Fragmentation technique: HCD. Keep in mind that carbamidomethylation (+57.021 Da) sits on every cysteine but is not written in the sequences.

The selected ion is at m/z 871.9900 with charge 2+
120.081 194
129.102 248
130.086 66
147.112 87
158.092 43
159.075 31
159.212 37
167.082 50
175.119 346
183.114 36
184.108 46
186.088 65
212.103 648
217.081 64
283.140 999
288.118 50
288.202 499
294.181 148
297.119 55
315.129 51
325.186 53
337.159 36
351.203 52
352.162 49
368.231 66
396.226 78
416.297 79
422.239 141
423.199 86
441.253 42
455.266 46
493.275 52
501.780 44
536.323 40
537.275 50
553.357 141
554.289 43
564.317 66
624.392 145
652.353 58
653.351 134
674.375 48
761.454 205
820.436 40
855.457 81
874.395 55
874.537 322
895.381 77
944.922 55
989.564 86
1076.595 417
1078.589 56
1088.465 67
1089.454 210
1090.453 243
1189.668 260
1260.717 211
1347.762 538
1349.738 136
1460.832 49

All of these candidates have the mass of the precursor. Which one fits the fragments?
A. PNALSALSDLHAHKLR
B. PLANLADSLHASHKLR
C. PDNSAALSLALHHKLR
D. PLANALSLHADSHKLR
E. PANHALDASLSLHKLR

Answer: A

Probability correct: 99%
Fragment matches: y1 at 175.119, y2 at 288.202, y3 at 416.297, y4 at 553.357, y5 at 624.392, y6 at 761.454, y7 at 874.537, y8 at 989.564, y9 at 1076.595, y10 at 1189.668, y11 at 1260.717, y12 at 1347.762, y12++ at 674.375, y13 at 1460.832, b2 at 212.103, b3 at 283.140, b4 at 396.226, b6 at 554.289, y1-NH3 at 158.092, y4-NH3 at 536.323, a2 at 184.108, a4 at 368.231, int. SA at 159.075, int. NA at 186.088